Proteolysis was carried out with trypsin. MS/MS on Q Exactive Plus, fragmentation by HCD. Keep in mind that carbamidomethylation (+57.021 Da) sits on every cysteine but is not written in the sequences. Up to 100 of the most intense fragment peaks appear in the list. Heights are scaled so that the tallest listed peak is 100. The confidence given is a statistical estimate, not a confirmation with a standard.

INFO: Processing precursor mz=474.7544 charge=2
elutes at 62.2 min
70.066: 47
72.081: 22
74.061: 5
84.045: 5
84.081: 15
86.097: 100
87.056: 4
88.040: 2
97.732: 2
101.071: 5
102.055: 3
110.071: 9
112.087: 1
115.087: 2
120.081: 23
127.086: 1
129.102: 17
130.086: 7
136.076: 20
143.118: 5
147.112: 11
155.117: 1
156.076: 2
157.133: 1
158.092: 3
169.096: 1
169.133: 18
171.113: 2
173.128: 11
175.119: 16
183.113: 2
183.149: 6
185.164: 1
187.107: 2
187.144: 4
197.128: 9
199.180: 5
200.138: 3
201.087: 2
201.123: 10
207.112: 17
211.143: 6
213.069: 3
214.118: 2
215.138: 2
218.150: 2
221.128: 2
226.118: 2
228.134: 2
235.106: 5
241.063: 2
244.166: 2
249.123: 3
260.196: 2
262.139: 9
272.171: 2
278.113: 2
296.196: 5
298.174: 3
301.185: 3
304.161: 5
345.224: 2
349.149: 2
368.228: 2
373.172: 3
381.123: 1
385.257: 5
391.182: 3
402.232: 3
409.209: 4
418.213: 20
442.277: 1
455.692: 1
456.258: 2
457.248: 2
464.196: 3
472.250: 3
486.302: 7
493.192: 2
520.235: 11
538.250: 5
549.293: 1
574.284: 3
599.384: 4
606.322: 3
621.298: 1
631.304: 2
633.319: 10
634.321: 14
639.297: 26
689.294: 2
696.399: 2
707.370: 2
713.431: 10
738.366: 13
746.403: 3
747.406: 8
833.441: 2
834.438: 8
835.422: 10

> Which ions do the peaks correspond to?
m/z 147.112: y1
m/z 262.139: y2
m/z 391.182: y3
m/z 538.250: y4
m/z 639.297: y5
m/z 738.366: y6
m/z 835.422: y7
m/z 418.213: y7 2+
m/z 211.143: b2
m/z 129.102: y1-H2O
m/z 130.086: y1-NH3
m/z 373.172: y3-H2O
m/z 520.235: y4-H2O
m/z 409.209: y7-H2O 2+
m/z 183.149: a2
m/z 169.133: internal PV-CO
m/z 173.128: internal VT-CO
m/z 183.113: internal VT-H2O
m/z 197.128: internal PV
m/z 201.123: internal VT
m/z 221.128: internal TF-CO
m/z 249.123: internal TF
m/z 298.174: internal PVT
m/z 493.192: internal TFED
m/z 574.284: internal PVTFE
m/z 70.066: imm P
m/z 72.081: imm V
m/z 74.061: imm T
m/z 84.045: imm E-H2O
m/z 84.081: imm K-NH3
m/z 86.097: imm L/I
m/z 88.040: imm D
m/z 102.055: imm E
m/z 120.081: imm F

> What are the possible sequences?
1. LPVTFEDK (0.99)

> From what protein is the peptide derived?
Intersectin-1 (Itsn1, Q9Z0R4), residues 345 to 352; the same sequence is also encoded elsewhere (other genes: 2).